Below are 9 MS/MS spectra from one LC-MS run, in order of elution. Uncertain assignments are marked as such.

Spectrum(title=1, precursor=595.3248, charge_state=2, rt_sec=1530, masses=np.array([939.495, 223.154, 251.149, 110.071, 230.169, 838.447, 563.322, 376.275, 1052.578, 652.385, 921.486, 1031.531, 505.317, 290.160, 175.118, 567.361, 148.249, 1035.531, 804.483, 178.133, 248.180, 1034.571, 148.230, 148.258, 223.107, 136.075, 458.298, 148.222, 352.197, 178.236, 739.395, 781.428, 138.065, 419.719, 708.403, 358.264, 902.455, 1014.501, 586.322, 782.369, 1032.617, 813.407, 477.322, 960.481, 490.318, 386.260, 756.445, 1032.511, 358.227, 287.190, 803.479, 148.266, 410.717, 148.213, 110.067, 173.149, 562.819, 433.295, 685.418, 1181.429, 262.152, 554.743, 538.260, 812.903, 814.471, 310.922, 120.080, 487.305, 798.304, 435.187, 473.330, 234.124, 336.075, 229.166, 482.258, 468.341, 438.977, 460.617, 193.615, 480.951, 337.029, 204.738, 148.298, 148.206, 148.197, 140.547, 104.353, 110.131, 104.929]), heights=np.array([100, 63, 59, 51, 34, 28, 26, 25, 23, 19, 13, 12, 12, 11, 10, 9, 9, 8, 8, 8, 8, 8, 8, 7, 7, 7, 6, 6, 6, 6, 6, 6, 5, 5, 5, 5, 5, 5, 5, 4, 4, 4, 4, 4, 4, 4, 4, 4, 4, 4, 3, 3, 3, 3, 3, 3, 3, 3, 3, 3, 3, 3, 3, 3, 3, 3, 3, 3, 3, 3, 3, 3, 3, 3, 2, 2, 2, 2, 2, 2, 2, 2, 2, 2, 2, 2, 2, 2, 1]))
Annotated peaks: {"imm. H": 110.071, "imm. F": 120.080, "a2": 223.154, "intact tag": 230.169, "b2": 251.149, "b3": 352.197, "y1-H2O": 358.264, "y1": 376.275, "int TGEF": 435.187, "y2-H2O": 487.305, "y2": 505.317, "b5": 538.260, "prec-H2O 2+": 586.322, "y3": 652.385, "y4": 781.428, "y5": 838.447, "y6-H2O": 921.486, "y6": 939.495, "y7-H2O": 1034.571, "y7": 1052.578}
Ranked matches:
- HLTGEFEK(tmt) - 0.99
Modified residues: a TMT 6/10/11-plex tag on K8 | Precursor mass error: +0.7 ppm | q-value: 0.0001 | Order taken from the database: none

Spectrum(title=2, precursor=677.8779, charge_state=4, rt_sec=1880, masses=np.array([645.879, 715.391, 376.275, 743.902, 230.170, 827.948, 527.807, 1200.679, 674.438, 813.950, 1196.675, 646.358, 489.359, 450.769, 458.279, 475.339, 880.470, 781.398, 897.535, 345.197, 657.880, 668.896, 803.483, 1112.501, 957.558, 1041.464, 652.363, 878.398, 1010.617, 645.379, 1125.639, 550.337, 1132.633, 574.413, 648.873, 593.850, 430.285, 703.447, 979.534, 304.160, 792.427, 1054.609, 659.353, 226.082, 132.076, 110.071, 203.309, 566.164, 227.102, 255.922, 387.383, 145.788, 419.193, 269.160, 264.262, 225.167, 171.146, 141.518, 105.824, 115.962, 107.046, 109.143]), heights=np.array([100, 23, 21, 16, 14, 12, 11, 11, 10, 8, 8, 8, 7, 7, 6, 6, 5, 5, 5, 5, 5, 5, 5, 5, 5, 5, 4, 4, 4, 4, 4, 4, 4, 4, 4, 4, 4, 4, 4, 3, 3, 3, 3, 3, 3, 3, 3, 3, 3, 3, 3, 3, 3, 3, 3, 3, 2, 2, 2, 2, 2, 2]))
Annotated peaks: {"intact tag": 230.170, "y1": 376.275, "y6 2+": 450.769, "y2": 489.359, "y8 2+": 527.807, "b5 2+": 550.337, "b6 2+": 593.850, "b7-H2O 2+": 648.873, "b7 2+": 657.880, "y4": 674.438, "b8 2+": 715.391, "b9 2+": 743.902, "b10 2+": 792.427, "y5": 803.483, "b11 2+": 827.948, "y7": 957.558, "y8": 1054.609, "y9": 1125.639}
Ranked matches:
- (tmt)-K(tmt)QQQQSQN(deam)GPAPGPEGQLK(tmt) - 0.99
Modified residues: a TMT 6/10/11-plex tag on the N-terminus, a TMT 6/10/11-plex tag on K1, deamidation on N8 and a TMT 6/10/11-plex tag on K19 | Precursor mass error: -1.4 ppm | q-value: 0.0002 | From protein: Nucleobindin-1 (NUCB1, A0ABI8A8I7) | Order taken from the database: K1-Q5, G16-Q17

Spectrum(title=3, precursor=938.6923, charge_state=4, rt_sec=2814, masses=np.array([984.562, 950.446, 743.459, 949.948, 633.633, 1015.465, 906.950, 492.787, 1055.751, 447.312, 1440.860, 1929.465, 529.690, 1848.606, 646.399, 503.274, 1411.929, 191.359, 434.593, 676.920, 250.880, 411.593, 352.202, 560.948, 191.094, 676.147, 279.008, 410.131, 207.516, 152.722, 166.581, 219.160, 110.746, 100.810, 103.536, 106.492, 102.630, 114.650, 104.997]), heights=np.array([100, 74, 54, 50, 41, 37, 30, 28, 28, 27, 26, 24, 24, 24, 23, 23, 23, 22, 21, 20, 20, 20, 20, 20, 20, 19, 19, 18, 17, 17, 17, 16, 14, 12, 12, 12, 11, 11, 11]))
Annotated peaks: {"y2": 447.312, "y8 2+": 492.787, "b16 3+": 633.633, "y5": 743.459, "b16 2+": 949.948, "b16 2+ M+1": 950.446, "y8": 984.562, "b17 2+": 1015.465}
Ranked matches:
- (tmt)-SRPEAASHQASAMTEDMYTN(deam)GC(cam)AAPGSPAQAK(tmt) - 0.60

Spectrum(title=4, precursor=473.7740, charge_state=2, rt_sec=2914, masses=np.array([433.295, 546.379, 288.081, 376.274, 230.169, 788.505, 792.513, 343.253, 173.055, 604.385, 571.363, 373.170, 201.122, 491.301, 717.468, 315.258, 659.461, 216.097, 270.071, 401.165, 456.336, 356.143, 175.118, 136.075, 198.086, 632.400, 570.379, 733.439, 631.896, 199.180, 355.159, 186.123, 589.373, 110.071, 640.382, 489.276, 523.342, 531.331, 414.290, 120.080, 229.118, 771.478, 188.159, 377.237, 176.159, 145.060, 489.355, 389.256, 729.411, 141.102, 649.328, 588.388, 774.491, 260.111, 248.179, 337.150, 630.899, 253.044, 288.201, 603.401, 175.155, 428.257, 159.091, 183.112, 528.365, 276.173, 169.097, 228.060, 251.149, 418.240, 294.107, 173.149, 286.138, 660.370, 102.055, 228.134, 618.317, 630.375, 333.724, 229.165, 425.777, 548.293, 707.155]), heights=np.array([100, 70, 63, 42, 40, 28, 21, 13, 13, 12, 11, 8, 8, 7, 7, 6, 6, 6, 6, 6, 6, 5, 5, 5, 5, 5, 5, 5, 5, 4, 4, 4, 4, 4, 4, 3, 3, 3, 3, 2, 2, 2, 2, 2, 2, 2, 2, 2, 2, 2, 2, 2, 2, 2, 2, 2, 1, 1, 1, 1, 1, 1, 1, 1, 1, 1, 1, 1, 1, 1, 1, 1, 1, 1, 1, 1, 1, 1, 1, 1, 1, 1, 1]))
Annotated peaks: {"a2": 145.060, "b2": 173.055, "int DI-CO": 201.122, "int DI": 229.118, "intact tag": 230.169, "b3-H2O": 270.071, "int GDI": 286.138, "b3": 288.081, "a4": 373.170, "y1": 376.274, "b4": 401.165, "y2": 433.295, "y3-H2O": 528.365, "y3": 546.379, "y4": 659.461, "y5": 774.491}
Ranked matches:
- DGDILGK(tmt) - 0.95
Modified residues: a TMT 6/10/11-plex tag on K7 | Precursor mass error: +0.0 ppm | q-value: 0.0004 | Order taken from the database: D1-G2

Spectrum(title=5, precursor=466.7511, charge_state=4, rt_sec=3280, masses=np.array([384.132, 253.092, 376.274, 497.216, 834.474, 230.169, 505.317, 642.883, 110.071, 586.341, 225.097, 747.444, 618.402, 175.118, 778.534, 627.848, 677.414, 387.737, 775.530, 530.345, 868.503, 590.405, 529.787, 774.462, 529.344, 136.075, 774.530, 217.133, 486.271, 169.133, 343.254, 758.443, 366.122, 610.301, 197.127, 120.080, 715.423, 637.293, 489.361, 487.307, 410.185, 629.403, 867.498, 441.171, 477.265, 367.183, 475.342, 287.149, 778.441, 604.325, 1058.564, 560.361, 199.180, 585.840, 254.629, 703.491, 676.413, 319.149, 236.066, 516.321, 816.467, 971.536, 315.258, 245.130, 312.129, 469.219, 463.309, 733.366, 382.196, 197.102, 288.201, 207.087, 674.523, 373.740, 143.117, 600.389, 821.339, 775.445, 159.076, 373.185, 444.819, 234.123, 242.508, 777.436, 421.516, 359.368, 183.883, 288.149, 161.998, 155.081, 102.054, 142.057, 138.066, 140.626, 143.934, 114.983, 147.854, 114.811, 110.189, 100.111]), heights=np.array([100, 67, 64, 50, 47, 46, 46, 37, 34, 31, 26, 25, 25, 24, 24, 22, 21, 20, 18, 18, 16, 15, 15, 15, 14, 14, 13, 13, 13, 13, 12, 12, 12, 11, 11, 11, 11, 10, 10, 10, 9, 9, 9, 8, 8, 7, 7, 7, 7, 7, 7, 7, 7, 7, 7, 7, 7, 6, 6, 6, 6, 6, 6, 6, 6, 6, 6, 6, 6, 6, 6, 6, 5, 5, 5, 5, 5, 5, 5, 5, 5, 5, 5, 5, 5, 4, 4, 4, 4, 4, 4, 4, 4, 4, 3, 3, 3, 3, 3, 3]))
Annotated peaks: {"imm. E": 102.054, "imm. H": 110.071, "int PV-CO": 169.133, "int PV": 197.127, "a2": 225.097, "intact tag": 230.169, "int ML": 245.130, "b2": 253.092, "int SHS": 312.129, "b3-H2O": 366.122, "b10 3+": 373.185, "y1": 376.274, "b3": 384.132, "int SHSE": 441.171, "a4": 469.219, "y6-H2O 2+": 477.265, "y6 2+": 486.271, "y2-H2O": 487.307, "b4": 497.216, "y2": 505.317, "y7 2+": 529.787, "y3-H2O": 600.389, "b5": 610.301, "y3": 618.402, "y9 2+": 627.848, "int PVSHSE": 637.293, "y4": 747.444, "y5-H2O": 816.467, "y5": 834.474, "y6": 971.536, "y7": 1058.564}
Ranked matches:
- DHMLIPVSHSELEK(tmt) - 0.99
Modified residues: a TMT 6/10/11-plex tag on K14 | Precursor mass error: -0.6 ppm | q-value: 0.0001 | From protein: Dimethylargininase (DDAH1, A0ABI7YPM5) | Order taken from the database: D1-H2, P6-V7

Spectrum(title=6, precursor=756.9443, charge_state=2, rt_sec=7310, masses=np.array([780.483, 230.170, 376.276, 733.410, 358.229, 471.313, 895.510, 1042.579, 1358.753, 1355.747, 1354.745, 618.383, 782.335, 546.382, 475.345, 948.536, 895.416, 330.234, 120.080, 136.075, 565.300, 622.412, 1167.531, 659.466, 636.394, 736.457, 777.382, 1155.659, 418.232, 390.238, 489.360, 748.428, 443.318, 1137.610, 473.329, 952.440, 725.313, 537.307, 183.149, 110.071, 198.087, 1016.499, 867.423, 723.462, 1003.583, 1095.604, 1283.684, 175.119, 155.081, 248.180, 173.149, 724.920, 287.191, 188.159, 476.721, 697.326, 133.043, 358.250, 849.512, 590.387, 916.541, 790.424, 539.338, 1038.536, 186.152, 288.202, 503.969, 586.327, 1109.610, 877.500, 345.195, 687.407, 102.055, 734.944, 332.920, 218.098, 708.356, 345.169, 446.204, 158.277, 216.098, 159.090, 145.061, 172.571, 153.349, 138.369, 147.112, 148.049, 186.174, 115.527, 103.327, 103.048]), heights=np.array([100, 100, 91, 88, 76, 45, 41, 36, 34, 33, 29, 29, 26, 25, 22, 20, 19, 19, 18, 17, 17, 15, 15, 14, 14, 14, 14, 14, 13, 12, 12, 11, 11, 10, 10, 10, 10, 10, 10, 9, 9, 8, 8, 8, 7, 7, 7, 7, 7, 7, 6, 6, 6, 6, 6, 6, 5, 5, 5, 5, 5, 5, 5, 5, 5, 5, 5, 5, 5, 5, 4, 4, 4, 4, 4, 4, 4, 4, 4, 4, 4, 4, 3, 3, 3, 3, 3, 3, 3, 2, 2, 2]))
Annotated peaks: {"imm. F": 120.080, "intact tag": 230.170, "a1": 330.234, "b1": 358.229, "y1": 376.276, "a2": 443.318, "b2": 471.313, "y2": 475.345, "a3": 590.387, "b3": 618.383, "y3": 622.412, "y4": 723.462, "b4": 733.410, "prec-NH3 2+": 748.428, "y5": 780.483, "b5": 790.424, "y6-H2O": 877.500, "y6": 895.510, "b7": 1038.536, "y7": 1042.579, "b8": 1137.610, "y8": 1155.659}
Ranked matches:
- (tmt)-QIFN(deam)GTFVK(tmt) - 0.99
Modified residues: a TMT 6/10/11-plex tag on the N-terminus, deamidation on N4 and a TMT 6/10/11-plex tag on K9 | Precursor mass error: -0.9 ppm | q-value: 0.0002 | Order taken from the database: none

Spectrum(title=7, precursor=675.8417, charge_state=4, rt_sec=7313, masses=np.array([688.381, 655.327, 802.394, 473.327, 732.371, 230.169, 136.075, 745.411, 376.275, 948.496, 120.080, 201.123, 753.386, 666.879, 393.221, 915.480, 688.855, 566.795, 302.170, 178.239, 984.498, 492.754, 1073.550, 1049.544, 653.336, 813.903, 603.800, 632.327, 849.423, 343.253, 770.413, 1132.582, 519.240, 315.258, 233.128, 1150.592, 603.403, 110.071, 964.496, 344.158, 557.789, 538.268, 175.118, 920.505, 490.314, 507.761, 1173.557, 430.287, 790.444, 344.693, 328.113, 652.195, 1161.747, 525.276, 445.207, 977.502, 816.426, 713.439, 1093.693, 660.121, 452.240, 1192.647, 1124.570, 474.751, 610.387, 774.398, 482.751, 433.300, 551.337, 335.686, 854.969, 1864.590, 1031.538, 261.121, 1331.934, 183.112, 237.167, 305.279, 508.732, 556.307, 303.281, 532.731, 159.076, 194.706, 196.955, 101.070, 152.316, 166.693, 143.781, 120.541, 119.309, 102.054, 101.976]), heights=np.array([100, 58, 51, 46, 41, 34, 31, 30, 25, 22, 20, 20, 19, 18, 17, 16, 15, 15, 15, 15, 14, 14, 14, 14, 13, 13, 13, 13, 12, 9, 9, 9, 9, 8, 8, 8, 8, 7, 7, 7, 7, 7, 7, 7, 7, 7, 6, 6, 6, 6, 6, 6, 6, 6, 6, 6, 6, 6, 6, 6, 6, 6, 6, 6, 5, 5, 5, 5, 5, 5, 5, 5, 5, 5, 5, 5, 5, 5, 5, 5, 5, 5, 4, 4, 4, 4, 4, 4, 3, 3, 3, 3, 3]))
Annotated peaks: {"imm. Q": 101.070, "imm. H": 110.071, "imm. F": 120.080, "imm. Y": 136.075, "int SA": 159.076, "int LS-H2O": 183.112, "int LS": 201.123, "intact tag": 230.169, "y2 2+": 237.167, "y1": 376.275, "y2": 473.327, "y6 2+": 482.751, "y7-NH3 2+": 538.268, "y8 2+": 603.800, "y3": 610.387, "y9 2+": 653.336, "b3": 655.327, "y10 2+": 688.855, "y11 2+": 732.371, "y4-NH3": 753.386, "y4": 770.413, "a4": 774.398, "b4": 802.394, "y12 2+": 813.903, "y13 2+": 849.423, "b5": 915.480, "y6": 964.496, "b6-H2O": 984.498, "b7": 1073.550}
Ranked matches:
- (tmt)-YFDFLSAYSAVNQGHC(cam)HPK(tmt) as its M+1 isotope - 0.99
Modified residues: a TMT 6/10/11-plex tag on the N-terminus, carbamidomethylation on C16 and a TMT 6/10/11-plex tag on K19 | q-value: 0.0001 | From protein: Ornithine aminotransferase (OAT, A0ABI7WPD1) | Order taken from the database: Y1-D3, N12-Q13, G14-H15

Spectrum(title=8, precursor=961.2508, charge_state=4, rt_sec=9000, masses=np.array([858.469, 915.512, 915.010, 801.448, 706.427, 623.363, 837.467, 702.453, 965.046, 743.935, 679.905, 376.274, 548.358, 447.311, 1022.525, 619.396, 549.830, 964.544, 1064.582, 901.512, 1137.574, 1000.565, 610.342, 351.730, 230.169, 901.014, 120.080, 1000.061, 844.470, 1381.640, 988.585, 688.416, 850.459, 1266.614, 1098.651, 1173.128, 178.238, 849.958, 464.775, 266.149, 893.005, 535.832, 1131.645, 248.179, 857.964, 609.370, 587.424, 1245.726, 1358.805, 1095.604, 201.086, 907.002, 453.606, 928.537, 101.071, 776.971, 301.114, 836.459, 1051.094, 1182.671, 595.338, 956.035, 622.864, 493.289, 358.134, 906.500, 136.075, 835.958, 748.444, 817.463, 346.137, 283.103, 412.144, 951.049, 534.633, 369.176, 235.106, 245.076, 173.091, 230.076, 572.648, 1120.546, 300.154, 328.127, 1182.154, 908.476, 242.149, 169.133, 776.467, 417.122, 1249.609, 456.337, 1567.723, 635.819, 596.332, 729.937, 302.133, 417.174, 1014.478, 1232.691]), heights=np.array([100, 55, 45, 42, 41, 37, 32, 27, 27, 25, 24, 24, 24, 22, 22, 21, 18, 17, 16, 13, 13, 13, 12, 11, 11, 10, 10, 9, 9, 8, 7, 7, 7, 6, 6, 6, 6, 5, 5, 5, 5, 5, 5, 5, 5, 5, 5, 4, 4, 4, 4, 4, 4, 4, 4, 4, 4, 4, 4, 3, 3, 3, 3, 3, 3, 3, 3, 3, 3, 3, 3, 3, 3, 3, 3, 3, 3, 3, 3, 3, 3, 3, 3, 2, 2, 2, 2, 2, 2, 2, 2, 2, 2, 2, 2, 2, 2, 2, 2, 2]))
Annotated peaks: {"imm. Q": 101.071, "imm. F": 120.080, "int AT": 173.091, "int AE": 201.086, "int DN": 230.076, "intact tag": 230.169, "int FS": 235.106, "int LQ": 242.149, "int DE": 245.076, "int EGL": 300.154, "int N(deam)GQ": 301.114, "int SVD": 302.133, "b2 2+": 351.730, "int QDN": 358.134, "y1": 376.274, "int DEN(deam)G": 417.122, "y2": 447.311, "b4 2+": 464.775, "b5 2+": 493.289, "y3": 548.358, "b6 2+": 549.830, "b1": 587.424, "y4": 619.396, "b7 2+": 623.363, "b8 2+": 679.905, "y5-H2O": 688.416, "b2": 702.453, "y5": 706.427, "b9 2+": 743.935, "b10 2+": 801.448, "y6": 837.467, "b11-NH3 2+": 849.958, "b11-NH3 2+ M+1": 850.459, "b11 2+": 858.469, "b12-NH3 2+": 906.500, "b12-NH3 2+ M+1": 907.002, "b12 2+": 915.010, "b12 2+ M+1": 915.512, "b13-NH3 2+": 956.035, "b13 2+": 964.544, "b13 2+ M+1": 965.046, "b14 2+": 1000.061, "b14 2+ M+1": 1000.565, "b15 2+": 1064.582, "b6": 1098.651, "y9-NH3": 1120.546, "y9": 1137.574, "b17-NH3 2+": 1173.128, "b7": 1245.726, "y10": 1266.614, "b8": 1358.805, "y11": 1381.640}
Ranked matches:
- (tmt)-K(tmt)DPEGLFLQDNIVAEFSVDEN(deam)GQMSATAK(tmt) - 0.90
Modified residues: a TMT 6/10/11-plex tag on the N-terminus, a TMT 6/10/11-plex tag on K1, deamidation on N21 and a TMT 6/10/11-plex tag on K29 | Precursor mass error: +1.1 ppm | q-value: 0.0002 | From protein: Retinol binding protein 4 (RBP4, M5AXY1) | Order taken from the database: P3-E4, F16-V18, N21-Q23

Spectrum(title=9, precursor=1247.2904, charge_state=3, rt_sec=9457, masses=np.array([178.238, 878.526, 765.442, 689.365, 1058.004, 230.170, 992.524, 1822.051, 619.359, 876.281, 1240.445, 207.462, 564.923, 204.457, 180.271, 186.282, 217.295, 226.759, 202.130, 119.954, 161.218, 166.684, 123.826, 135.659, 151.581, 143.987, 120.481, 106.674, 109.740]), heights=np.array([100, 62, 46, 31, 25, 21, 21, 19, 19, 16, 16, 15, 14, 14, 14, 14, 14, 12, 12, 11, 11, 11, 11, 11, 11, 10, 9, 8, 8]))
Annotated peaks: {"intact tag": 230.170, "y3": 619.359, "b11 2+": 689.365, "b5": 765.442, "b6": 878.526, "y6": 992.524}
Ranked matches:
- (tmt)-LHGVEIPEGTDYAMDQQFLMEIMEINEK(tmt) as its M+1 isotope - 0.60

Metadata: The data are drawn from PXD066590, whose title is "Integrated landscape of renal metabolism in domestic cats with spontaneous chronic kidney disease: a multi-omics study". Origin (species): Felis catus. Sample conditions: material: kidney cortex. Digestion protease: trypsin. MS used: Orbitrap Fusion Lumos.